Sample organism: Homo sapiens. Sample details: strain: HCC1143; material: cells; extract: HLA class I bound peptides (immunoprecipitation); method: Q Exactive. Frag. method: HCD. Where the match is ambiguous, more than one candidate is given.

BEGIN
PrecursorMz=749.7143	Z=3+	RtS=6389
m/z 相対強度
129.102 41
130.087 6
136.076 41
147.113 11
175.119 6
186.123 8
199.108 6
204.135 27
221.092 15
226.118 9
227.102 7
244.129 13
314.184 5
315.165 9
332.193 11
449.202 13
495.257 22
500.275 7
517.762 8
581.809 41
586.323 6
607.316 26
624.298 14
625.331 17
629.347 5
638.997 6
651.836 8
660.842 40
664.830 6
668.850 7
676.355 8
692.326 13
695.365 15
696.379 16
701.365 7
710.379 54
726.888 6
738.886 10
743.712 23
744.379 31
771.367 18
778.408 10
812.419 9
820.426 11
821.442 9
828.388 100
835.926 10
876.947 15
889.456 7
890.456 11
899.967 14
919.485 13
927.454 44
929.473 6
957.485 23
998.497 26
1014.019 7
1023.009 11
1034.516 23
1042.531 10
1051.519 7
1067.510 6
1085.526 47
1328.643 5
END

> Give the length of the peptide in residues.
Its length is 20 residues.

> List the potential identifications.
{"YGIDKDKVDKSAVGFEYQGK": "confident"}

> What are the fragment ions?
129.102: y1-H2O | 130.087: y1-NH3 | 136.076: imm Y | 147.113: y1 | 186.123: y2-H2O | 204.135: y2 | 221.092: b2 | 244.129: DK internal | 314.184: y3-H2O | 315.165: y3-NH3 | 332.193: y3 | 449.202: b4 | 495.257: y4 | 517.762: b9++ | 581.809: b10++ | 607.316: y11++ | 624.298: y5 | 625.331: b11++ | 651.836: b12-H2O++ | 660.842: b12++ | 664.830: y12++ | 676.355: y18+++ | 692.326: b6 | 695.365: y19+++ | 701.365: b13-H2O++ | 710.379: b13++ | 738.886: b14++ | 743.712: precursor-H2O+++ | 771.367: y6 | 778.408: y14++ | 812.419: b15++ | 820.426: b7 | 828.388: y7 | 835.926: y15++ | 876.947: b16++ | 899.967: y16++ | 919.485: b8 | 927.454: y8 | 957.485: y17++ | 998.497: y9 | 1014.019: y18++ | 1034.516: b9 | 1042.531: y19++ | 1067.510: y10-H2O | 1085.526: y10 | 1328.643: y12